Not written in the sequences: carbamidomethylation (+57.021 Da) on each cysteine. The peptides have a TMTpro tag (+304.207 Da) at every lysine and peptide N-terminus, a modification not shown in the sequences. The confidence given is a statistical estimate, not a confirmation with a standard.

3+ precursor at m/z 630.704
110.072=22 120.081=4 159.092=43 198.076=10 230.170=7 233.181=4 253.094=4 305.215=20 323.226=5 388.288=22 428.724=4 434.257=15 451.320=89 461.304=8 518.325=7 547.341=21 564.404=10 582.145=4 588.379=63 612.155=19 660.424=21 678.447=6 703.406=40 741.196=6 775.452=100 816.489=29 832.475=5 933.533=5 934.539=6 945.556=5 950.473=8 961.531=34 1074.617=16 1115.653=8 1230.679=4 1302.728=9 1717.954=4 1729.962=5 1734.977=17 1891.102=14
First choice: ELIDWLIDHK - 99%
Intensity explained: 77%
Bonds covered: 9 of 9
Fragment annotation:
- 110.072: immonium H
- 159.092: immonium W
- 253.094: int(DH)
- 305.215: intact tag
- 434.257: b1
- 451.320: y1
- 547.341: b2
- 588.379: y2
- 660.424: b3
- 703.406: y3
- 775.452: b4
- 816.489: y4
- 933.533: a5
- 934.539: a5 13C
- 945.556: parent^2
- 961.531: b5
- 1074.617: b6
- 1115.653: y6
- 1230.679: y7
- 1302.728: b8

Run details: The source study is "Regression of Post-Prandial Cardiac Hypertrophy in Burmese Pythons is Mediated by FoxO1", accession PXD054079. Origin (species): Python bivittatus. Recorded for this sample: material: heart ventricle tissue; mixed: pooled feeding timepoints (TMT multiplex). Digest: trypsin. For these measurements the instrument was Q Exactive HF-X. The peak lists were processed by MaxQuant, which moves fragments of known charge to their 1+ m/z.